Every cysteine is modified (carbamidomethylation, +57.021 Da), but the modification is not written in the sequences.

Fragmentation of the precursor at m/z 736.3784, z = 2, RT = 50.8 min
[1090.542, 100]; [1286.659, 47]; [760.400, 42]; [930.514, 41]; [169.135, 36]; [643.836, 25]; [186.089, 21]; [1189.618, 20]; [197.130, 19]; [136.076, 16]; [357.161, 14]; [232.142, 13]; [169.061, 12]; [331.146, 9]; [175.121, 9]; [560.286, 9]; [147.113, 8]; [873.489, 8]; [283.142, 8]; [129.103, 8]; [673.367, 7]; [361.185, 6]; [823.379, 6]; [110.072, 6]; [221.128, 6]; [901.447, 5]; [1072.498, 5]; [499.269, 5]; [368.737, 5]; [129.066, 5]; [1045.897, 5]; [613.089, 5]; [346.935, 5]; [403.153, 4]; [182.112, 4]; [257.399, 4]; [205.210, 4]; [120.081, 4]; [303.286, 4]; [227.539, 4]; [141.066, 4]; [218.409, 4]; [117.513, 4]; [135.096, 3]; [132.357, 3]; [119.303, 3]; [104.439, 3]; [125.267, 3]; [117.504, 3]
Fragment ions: y1 +R 175.121; y2 +G 232.142; y3 +E 361.185; y5 +QA 560.286; y6 +L 673.367; y7 +S 760.400; y8 +L 873.489; y9 +G 930.514; y10 +C 1090.542; y11 +V 1189.618; y12 +P 1286.659; y12++ 643.836; b2 +GQ 186.089; b3 +P 283.142; b2-NH3 169.061; int. PV-CO 169.135; int. PV 197.130; int. CGL 331.146; int. PVC 357.161
Likeliest peptide: GQPVCGLSLQAEGR
P(correct): 99%
PTMs: only the fixed ones
Molecular formula: C60H102N20O21S
Calculated mass: 1470.7249 Da
Matched intensity: 75%
Backbone bonds with an ion: 11 of 13
Protein match: Protoporphyrinogen oxidase (PPOX, P50336)
Observed mass: 1470.742 Da
Residues whose order the peaks leave open: G1-Q2, Q10-A11

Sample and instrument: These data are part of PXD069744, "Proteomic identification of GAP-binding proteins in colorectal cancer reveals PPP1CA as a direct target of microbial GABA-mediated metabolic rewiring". The sample is from Homo sapiens. Sample details: strain: RKO; material: cell lysate; health: colorectal cancer; treatment: vehicle (DMSO). The peptides result from digestion with trypsin. Which instrument and fragmentation? Orbitrap Fusion Lumos and HCD.